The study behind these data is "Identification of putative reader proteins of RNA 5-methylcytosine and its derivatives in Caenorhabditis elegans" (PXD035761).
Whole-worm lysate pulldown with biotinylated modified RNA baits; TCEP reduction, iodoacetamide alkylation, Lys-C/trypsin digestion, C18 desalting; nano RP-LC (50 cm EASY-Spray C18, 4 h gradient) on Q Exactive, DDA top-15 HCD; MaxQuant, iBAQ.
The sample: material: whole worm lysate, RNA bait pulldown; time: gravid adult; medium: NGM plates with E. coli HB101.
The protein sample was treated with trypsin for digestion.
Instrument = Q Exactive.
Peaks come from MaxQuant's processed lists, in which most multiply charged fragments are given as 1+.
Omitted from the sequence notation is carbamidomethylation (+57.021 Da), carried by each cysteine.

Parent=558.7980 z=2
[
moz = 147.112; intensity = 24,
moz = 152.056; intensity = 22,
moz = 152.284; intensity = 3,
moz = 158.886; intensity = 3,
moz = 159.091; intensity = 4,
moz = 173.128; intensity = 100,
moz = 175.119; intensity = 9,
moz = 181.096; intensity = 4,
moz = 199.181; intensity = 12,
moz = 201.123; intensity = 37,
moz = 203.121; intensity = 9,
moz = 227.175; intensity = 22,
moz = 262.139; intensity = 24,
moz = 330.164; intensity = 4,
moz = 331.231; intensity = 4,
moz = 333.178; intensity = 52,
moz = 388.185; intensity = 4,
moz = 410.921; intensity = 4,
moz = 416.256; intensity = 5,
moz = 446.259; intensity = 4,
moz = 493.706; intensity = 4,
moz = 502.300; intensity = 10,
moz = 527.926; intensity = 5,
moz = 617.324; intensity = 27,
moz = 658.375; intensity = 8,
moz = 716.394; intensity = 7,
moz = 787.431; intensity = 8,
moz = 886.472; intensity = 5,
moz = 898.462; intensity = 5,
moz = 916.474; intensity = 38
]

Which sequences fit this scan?
SIEAVDGNLAK
ID confidence: almost certain

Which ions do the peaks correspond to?
147.112 is y1 | 173.128 is a2 | 201.123 is b2 | 330.164 is b3 | 331.231 is y3 | 502.300 is y5 | 617.324 is y6 | 716.394 is y7 | 787.431 is y8 | 898.462 is y9-18 | 916.474 is y9

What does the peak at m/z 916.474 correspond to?
That's y9 at m/z 916.474, in other words the last 9 residues (EAVDGNLAK), charge 1+.

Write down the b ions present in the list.
b2 and b3.

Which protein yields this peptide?
Myosin-1 (myo-1, P02567), residues 960 to 970.

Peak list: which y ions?
y1, y3, y5, y6, y7, y8 and y9.